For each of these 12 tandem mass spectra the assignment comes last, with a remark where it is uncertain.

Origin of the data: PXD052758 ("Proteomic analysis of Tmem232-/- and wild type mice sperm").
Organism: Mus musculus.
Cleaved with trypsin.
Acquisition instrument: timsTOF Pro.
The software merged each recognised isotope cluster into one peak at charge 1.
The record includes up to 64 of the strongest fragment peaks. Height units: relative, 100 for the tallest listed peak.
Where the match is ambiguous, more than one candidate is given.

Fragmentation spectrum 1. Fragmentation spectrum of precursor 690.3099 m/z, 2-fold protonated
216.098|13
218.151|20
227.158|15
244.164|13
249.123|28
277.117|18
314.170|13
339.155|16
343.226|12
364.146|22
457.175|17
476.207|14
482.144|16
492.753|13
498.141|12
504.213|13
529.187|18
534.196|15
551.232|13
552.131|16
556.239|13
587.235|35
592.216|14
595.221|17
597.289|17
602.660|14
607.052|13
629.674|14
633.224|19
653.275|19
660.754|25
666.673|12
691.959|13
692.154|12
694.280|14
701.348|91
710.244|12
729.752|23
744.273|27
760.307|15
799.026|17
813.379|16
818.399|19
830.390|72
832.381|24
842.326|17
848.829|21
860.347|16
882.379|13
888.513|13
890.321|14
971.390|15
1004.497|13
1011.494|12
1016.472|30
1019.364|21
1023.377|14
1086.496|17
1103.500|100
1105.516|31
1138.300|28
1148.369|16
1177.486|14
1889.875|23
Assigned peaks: {"244.164": "y2", "249.123": "a2", "277.117": "b2", "364.146": "b3", "701.348": "y6", "813.379": "y7-NH3", "830.390": "y7", "1016.472": "y8", "1019.364": "b8-H2O", "1103.500": "y9"}
Leading candidate: FESWEDDQVPK
Estimated probability: 0.99
Backbone bonds with an ion: 5 of 10

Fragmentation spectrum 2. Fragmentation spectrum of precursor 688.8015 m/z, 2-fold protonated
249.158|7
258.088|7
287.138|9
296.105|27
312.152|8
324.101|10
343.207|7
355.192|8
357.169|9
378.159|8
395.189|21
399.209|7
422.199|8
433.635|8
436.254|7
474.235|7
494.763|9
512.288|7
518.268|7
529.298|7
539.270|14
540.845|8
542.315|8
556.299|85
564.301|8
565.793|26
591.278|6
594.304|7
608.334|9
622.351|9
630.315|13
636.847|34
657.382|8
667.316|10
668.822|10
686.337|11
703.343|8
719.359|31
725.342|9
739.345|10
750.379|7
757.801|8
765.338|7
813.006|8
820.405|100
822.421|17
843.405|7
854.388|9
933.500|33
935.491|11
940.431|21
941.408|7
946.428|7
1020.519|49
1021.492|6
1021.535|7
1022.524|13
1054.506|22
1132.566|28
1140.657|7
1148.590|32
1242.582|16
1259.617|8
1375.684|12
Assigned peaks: {"296.105": "a2", "324.101": "b2", "739.345": "y6", "940.431": "y8"}
Leading candidate: C(+57.02)YISNTFSC(+57.02)PK
Estimated probability: 0.90
Backbone bonds with an ion: 3 of 10

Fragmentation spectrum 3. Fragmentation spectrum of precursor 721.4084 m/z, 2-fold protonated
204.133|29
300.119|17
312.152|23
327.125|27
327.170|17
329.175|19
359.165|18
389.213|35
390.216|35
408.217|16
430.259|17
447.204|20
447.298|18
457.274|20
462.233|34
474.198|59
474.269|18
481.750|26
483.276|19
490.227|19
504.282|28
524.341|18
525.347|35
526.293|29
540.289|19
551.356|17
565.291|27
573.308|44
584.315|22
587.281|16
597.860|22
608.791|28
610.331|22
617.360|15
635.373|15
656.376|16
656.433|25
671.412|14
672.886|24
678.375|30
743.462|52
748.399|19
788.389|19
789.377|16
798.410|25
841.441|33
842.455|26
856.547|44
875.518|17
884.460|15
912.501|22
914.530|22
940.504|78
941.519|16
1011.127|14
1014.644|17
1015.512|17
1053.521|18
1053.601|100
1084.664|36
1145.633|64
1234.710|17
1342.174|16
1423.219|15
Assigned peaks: {"204.133": "y2", "389.213": "b3", "565.291": "y5", "678.375": "y6", "841.441": "y7", "940.504": "y8", "1053.601": "y9"}
Leading candidate: LFQLVYLFDVGK
Estimated probability: 0.99
Backbone bonds with an ion: 6 of 11

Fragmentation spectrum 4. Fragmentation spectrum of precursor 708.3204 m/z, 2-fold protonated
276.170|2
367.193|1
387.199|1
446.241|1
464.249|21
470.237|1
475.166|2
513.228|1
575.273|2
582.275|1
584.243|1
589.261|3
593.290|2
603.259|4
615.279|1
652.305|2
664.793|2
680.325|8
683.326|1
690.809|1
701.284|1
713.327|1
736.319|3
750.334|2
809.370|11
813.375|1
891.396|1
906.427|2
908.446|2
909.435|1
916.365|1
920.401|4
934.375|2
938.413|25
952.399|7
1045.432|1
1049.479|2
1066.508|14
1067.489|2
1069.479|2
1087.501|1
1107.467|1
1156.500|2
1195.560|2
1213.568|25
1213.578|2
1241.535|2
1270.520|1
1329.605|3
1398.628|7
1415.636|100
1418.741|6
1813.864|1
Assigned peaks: {"367.193": "y3", "446.241": "y4-H2O", "464.249": "y4", "475.166": "internal EESE", "575.273": "y5-H2O", "589.261": "b5-H2O", "593.290": "y5", "664.793": "y11++", "680.325": "y6", "736.319": "b6", "809.370": "y7", "920.401": "y8-H2O", "934.375": "b8-H2O", "938.413": "y8", "952.399": "b8", "1049.479": "y9-NH3", "1066.508": "y9", "1195.560": "y10-H2O", "1213.578": "y10", "1415.636": "parent"}
Leading candidate: SDFKEESEPGYK
Estimated probability: 0.99
Backbone bonds with an ion: 9 of 11

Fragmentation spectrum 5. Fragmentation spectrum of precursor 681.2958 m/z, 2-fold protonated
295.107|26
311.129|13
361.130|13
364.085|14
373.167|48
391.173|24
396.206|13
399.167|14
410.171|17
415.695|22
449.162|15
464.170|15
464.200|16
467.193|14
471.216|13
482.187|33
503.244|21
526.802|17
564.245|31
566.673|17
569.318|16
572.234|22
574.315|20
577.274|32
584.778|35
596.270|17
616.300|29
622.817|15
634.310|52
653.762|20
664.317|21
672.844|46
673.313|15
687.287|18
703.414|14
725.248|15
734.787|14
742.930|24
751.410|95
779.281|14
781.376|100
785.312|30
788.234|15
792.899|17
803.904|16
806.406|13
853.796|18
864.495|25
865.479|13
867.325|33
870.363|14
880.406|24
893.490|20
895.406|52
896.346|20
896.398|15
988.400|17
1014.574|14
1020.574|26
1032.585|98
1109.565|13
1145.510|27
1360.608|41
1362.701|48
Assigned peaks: {"373.167": "y3-H2O", "449.162": "b4-H2O", "564.245": "y10-H2O++", "577.274": "y5", "616.300": "y6-H2O", "634.310": "y6", "781.376": "y7", "785.312": "b7", "895.406": "y8", "1145.510": "y10"}
Leading candidate: DTSYNFGSVDEK
Estimated probability: 0.90
Backbone bonds with an ion: 5 of 11

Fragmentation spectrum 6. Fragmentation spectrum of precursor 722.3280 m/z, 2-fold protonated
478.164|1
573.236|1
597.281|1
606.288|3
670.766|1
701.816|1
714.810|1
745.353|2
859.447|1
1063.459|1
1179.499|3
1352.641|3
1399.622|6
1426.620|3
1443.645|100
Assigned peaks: {"606.288": "y5", "745.353": "y6-NH3", "1443.645": "parent"}
Leading candidate: TFC(+57.02)C(+57.02)LRETNSR
Estimated probability: 0.60

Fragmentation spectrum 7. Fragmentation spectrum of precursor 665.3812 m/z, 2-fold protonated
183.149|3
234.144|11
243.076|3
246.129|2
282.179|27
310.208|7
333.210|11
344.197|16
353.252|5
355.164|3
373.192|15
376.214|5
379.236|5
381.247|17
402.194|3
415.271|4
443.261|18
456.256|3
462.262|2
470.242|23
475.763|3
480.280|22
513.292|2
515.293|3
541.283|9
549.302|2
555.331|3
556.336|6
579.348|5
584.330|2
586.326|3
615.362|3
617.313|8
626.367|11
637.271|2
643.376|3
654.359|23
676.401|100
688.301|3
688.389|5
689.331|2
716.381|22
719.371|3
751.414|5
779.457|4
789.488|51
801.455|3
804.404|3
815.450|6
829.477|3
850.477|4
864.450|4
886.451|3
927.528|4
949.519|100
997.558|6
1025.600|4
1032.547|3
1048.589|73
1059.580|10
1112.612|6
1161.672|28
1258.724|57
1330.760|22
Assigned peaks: {"234.144": "y2", "282.179": "b3", "333.210": "y3", "344.197": "internal PVF", "353.252": "a4", "373.192": "internal LVC(+57.02)", "381.247": "b4", "443.261": "internal PVFV", "462.262": "y4-H2O", "470.242": "internal PLVC(+57.02)", "480.280": "y4", "541.283": "b5", "579.348": "y5", "626.367": "a6", "654.359": "b6", "676.401": "y6", "751.414": "b7", "789.488": "y7", "850.477": "b8", "949.519": "y8", "997.558": "b9", "1048.589": "y9", "1161.672": "y10", "1258.724": "y11"}
Leading candidate: APLVC(+57.02)LPVFVSK
Estimated probability: 0.99
Backbone bonds with an ion: 10 of 11

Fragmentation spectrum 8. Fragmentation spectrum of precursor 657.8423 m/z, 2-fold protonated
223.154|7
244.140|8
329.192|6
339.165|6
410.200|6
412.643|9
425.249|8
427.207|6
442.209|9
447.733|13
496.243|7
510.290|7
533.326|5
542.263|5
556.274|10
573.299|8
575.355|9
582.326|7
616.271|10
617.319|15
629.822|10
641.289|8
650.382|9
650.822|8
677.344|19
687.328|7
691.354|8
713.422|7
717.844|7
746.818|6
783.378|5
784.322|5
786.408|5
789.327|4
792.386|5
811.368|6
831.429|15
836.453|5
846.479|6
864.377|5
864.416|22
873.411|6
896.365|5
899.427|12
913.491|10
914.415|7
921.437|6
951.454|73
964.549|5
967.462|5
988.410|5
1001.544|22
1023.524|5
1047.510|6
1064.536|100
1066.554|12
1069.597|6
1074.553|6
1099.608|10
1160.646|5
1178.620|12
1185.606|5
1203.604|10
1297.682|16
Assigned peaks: {"223.154": "a2", "864.416": "y7", "899.427": "b8", "951.454": "y8", "1047.510": "y9-NH3", "1064.536": "y9"}
Leading candidate: HLLSGEFDQLR
Estimated probability: 0.90
Backbone bonds with an ion: 4 of 10

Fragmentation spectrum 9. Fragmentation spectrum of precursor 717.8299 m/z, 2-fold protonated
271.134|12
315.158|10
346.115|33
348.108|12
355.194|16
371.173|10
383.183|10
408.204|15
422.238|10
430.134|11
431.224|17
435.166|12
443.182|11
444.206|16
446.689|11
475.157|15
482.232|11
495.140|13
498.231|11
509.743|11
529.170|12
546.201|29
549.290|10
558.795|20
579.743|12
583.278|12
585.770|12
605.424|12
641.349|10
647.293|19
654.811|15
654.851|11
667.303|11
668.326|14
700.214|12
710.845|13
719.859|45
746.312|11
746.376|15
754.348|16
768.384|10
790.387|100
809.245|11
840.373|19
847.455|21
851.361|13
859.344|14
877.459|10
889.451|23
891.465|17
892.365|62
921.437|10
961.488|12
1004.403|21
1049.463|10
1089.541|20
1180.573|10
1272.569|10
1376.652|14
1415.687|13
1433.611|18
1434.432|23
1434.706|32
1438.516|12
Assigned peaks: {"346.115": "b3", "355.194": "y3-NH3", "475.157": "b4", "529.170": "b5-NH3", "546.201": "b5", "746.312": "b7", "790.387": "y6", "859.344": "b8-H2O", "889.451": "y7", "1089.541": "y9"}
Leading candidate: C(+57.02)GQEAVTMWQPK
Estimated probability: 0.90
Backbone bonds with an ion: 5 of 11

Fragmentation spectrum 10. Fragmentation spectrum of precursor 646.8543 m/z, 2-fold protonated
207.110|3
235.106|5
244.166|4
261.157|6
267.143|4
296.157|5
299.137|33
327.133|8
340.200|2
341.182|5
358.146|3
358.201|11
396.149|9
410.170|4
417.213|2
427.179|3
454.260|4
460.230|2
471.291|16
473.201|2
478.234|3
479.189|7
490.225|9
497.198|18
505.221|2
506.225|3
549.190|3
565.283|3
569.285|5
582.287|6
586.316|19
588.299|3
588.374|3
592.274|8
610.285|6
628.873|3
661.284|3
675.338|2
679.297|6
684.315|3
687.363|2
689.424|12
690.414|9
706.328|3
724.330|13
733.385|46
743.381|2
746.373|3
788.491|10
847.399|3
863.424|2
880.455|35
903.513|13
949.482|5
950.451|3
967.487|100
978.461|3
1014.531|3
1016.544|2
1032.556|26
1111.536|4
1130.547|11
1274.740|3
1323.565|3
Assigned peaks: {"261.157": "b2", "505.221": "b4", "588.374": "y6", "689.424": "y7", "788.491": "y8", "903.513": "y9", "1014.531": "y10-H2O", "1032.556": "y10"}
Leading candidate: FLEDVTSGLLAK
Estimated probability: 0.90
Backbone bonds with an ion: 5 of 11

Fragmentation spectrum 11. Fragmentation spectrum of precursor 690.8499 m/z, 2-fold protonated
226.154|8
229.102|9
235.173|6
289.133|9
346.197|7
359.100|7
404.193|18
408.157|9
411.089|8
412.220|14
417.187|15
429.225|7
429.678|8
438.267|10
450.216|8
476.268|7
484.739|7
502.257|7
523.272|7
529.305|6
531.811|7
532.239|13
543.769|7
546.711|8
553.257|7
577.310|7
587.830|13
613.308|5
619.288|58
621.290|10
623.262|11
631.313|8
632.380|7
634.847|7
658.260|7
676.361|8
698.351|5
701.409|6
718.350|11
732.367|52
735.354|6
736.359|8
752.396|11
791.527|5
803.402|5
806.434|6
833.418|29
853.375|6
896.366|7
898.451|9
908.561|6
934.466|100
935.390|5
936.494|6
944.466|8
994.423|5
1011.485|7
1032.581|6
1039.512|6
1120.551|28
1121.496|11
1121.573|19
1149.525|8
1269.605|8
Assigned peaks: {"226.154": "y2-H2O", "404.193": "y3", "429.225": "b3-H2O", "619.288": "y5", "631.313": "b5-H2O", "732.367": "y6", "833.418": "y7", "934.466": "y8", "1120.551": "y9"}
Leading candidate: IFWTTLSQC(+57.02)PK
Estimated probability: 0.99
Backbone bonds with an ion: 6 of 10

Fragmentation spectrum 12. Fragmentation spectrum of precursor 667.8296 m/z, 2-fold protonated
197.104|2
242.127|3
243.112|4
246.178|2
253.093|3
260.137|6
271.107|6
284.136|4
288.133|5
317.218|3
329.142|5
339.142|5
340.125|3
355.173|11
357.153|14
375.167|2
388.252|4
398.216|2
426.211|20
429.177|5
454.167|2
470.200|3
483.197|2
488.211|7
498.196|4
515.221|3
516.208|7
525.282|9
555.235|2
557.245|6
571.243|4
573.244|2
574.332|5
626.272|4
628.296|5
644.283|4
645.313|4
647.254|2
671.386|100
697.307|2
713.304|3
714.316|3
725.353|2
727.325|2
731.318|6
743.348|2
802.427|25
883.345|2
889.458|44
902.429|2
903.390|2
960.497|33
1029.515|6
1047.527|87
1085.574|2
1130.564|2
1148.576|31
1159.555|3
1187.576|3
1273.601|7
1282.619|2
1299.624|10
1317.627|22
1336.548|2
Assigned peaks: {"246.178": "y2", "260.137": "a2", "284.136": "internal PW", "288.133": "b2", "317.218": "y3", "355.173": "internal PWA", "357.153": "b3-H2O", "375.167": "b3", "388.252": "y4", "426.211": "internal PWAA", "515.221": "b5-H2O", "525.282": "internal PWAAV", "574.332": "y5", "671.386": "y6", "802.427": "y7", "889.458": "y8", "960.497": "y9", "1029.515": "y10-H2O", "1047.527": "y10", "1130.564": "y11-H2O", "1148.576": "y11"}
Leading candidate: WTSASMPWAAVK
Estimated probability: 0.99
Backbone bonds with an ion: 10 of 11